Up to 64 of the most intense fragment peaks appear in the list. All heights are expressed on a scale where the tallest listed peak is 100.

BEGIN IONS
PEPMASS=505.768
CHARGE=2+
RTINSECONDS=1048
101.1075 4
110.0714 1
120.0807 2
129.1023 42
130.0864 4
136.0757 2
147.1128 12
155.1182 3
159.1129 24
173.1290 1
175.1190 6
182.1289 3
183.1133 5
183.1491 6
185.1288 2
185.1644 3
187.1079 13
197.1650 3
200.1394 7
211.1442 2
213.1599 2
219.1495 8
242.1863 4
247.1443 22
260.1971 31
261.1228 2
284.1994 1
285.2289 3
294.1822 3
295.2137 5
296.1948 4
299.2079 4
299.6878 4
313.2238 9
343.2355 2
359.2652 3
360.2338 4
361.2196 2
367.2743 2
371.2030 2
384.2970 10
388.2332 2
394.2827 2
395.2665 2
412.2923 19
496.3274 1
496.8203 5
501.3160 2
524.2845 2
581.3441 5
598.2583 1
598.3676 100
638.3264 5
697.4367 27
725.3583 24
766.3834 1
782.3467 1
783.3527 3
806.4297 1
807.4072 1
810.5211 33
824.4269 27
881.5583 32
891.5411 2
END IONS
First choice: SVVSNYSVR
Reliability: confident, 99%
Alternatives: -
Chemical formula: C43H71N13O15 | Monoisotopic mass: 1009.5193 Da | Intensity explained: 19% | Protein: non-specific protein-tyrosine kinase (Celly_2644, F0R9W6) | Residues: 397-405 | Species: Cellulophaga lytica | Precursor neutral mass: 1009.521 Da
Identified fragments: imm. Y at 136.0757, a2 at 159.1129, y1 at 175.1190, b2 at 187.1079, y3 at 361.2196, y4 at 524.2845, y5 at 638.3264, y6 at 725.3583, y7-NH3 at 807.4072, y7 at 824.4269

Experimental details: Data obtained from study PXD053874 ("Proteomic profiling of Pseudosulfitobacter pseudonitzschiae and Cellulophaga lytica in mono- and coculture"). Organisms in this study: Cellulophaga lytica and Pseudosulfitobacter pseudonitzschiae. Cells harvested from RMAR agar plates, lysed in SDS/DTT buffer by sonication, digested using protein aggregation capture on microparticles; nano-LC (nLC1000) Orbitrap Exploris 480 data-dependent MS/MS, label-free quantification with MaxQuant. The proteins underwent trypsin digestion. Spectra from Orbitrap Exploris 480, fragmentation method HCD.